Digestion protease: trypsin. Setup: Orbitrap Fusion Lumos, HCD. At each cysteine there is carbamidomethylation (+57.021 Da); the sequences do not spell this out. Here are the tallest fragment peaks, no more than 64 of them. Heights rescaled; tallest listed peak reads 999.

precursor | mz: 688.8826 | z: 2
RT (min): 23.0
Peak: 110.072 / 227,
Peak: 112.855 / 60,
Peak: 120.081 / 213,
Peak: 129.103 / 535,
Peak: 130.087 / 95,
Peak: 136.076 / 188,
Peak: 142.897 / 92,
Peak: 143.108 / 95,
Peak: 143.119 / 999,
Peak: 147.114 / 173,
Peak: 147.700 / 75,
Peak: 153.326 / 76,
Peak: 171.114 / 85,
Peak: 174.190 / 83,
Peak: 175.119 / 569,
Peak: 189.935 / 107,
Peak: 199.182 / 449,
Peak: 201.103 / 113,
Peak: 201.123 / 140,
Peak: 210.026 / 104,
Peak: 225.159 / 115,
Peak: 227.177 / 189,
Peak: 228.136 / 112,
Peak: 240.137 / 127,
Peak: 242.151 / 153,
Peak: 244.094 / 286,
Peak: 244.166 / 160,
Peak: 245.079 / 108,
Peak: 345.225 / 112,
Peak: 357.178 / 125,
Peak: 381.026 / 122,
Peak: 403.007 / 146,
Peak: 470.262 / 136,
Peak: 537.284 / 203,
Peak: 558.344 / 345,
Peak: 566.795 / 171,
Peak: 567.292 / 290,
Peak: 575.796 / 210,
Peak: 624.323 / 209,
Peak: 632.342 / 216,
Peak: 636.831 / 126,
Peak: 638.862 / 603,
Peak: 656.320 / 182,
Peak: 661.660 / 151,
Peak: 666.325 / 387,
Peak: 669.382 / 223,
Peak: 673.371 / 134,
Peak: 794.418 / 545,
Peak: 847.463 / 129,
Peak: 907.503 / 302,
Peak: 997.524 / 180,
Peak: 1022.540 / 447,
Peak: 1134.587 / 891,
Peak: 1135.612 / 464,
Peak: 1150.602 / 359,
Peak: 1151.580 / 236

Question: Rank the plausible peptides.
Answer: LLQDIKETFNR
Est. probability: 99%

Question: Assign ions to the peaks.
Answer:
- imm(F), 120.08
- y1, 175.12
- a2, 199.18
- b2, 227.18
- internal LQD, 357.18
- b4, 470.26
- y4, 537.28
- y9-H2O^2+, 566.80
- y9-NH3^2+, 567.29
- y9^2+, 575.80
- y10^2+, 632.34
- y5, 666.33
- y6, 794.42
- y7, 907.50
- y8, 1022.54
- y9, 1150.60

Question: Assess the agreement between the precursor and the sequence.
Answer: Theoretical m/z = 688.8803, thus error = +3.4 ppm.

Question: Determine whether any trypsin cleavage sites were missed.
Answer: 1, C-terminal to K6.

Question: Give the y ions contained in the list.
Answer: y1, y4, y5, y6, y7, y8, y9 and y10.